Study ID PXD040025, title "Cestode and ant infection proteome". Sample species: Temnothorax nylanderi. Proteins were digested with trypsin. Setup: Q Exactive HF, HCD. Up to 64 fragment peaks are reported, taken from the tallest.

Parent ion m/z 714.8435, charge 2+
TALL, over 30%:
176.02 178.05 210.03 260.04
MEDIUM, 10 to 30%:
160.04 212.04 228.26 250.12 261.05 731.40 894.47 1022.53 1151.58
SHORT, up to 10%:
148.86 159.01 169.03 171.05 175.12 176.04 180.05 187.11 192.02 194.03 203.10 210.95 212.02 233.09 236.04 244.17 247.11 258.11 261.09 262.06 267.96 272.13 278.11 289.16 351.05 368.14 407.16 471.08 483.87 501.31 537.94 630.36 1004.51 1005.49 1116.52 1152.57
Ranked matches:
1. NYEQYTELVNR (confidence 0.99)
Calculated mass: 1427.6681 Da; Precursor mass error: +3.0 ppm; Matched intensity: 23%; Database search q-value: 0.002; Measured neutral mass: 1427.672 Da; Stretches of unproven order: N1-Y2, L8-V9
Fragment matches:
250.12  a2
894.47  y7
1151.58  y9
731.40  y6
1022.53  y8
278.11  b2
501.31  y4
175.12  y1
407.16  b3
1005.49  y8-NH3
630.36  y5
289.16  y2
272.13  y2-NH3
261.09  b2-NH3
1004.51  y8-H2O